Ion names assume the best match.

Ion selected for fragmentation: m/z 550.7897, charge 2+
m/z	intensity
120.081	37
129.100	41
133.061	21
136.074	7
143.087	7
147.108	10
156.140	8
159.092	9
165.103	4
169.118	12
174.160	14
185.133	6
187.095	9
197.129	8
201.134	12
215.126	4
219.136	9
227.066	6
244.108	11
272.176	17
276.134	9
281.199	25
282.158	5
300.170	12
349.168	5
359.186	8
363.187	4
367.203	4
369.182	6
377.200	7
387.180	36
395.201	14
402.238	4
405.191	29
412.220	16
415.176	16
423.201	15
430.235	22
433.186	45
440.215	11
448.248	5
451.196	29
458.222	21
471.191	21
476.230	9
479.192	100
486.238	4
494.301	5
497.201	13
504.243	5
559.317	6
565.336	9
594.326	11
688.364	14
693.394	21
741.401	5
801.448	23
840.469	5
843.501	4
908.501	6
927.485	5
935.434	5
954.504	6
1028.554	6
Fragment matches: 120.081: F immonium, 133.061: y1, 197.129: b2, 494.301: b5, 565.336: b6, 693.394: b7, 840.469: b8
First choice: VPPSIAQFQN (0.80); or something unlisted (0.20)

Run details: The sample was digested using trypsin.